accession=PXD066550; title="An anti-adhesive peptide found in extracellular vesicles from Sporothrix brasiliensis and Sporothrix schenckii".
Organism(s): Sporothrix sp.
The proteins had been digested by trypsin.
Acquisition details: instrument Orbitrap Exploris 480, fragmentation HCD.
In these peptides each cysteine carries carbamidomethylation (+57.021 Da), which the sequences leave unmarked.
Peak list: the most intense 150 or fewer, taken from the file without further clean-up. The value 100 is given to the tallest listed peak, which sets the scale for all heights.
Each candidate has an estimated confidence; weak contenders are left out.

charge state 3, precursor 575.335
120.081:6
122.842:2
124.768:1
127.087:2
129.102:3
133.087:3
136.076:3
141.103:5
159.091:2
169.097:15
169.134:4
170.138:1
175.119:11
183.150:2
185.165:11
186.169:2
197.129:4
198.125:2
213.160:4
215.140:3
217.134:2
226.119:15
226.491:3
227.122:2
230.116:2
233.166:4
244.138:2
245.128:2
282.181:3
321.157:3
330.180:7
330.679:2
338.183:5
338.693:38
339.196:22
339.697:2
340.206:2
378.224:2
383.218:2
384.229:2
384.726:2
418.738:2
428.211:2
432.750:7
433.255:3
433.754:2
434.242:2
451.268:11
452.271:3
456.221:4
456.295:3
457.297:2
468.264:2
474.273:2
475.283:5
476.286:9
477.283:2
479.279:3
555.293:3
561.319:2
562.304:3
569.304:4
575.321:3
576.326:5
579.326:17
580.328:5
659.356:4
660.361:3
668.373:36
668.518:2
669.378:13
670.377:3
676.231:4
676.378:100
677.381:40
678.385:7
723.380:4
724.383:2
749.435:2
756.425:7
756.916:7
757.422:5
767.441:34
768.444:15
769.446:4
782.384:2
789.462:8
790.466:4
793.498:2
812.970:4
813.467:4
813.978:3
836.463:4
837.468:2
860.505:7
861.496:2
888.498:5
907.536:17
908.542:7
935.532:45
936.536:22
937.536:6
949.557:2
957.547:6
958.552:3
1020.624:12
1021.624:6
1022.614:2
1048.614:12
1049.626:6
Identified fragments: 136.076 (imm Y), 141.103 (internal PA-CO), 169.097 (internal PA), 169.134 (internal VP-CO), 175.119 (y1), 185.165 (a2), 186.169 (a2 M+1), 197.129 (internal VP), 198.125 (internal PQ-CO), 213.160 (b2), 226.119 (internal PQ), 227.122 (internal PQ M+1), 282.181 (b3-H2O), 321.157 (y2-NH3), 330.180 (y5-NH3++), 330.679 (y5-NH3++ M+1), 338.183 (y2), 338.693 (y5++), 339.196 (y5++ M+1), 339.697 (y5++ M+2), 384.229 (b7++), 432.750 (b8++), 433.255 (y3-H2O), 434.242 (y3-NH3), 451.268 (y3), 452.271 (y3 M+1), 456.221 (internal SRPD), 456.295 (b4), 457.297 (b4 M+1), 468.264 (b9++), 479.279 (y8++), 561.319 (y4-H2O), 562.304 (y4-NH3), 579.326 (y4), 580.328 (y4 M+1), 659.356 (y5-NH3), 660.361 (y5-NH3 M+1), 668.373 (b6), 669.378 (b6 M+1), 670.377 (b6 M+2), 676.378 (y5), 677.381 (y5 M+1), 678.385 (y5 M+2), 749.435 (b7-H2O), 756.425 (y13++), 767.441 (b7), 768.444 (b7 M+1), 769.446 (b7 M+2), 789.462 (y6), 790.466 (y6 M+1), 812.970 (y14++), 813.467 (y14++ M+1), 860.505 (y7), 907.536 (a9), 908.542 (a9 M+1), 935.532 (b9), 936.536 (b9 M+1), 937.536 (b9 M+2), 957.547 (y8), 958.552 (y8 M+1), 1020.624 (a10), 1021.624 (a10 M+1), 1048.614 (b10), 1049.626 (b10 M+1)
Best match: VLSRPDVPALPQIYR
How sure: firm, 99%
Other candidates: none
Chemical formula: C79H130N22O21
Calculated monoisotopic mass: 1722.9781 Da
Bonds covered: 12 of 14
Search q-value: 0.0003
Protein match: Prohibitin (PHB2, A0ABP0BEI3)
Protein positions: 126-140
Order taken from the database: S3-R4, P5-D6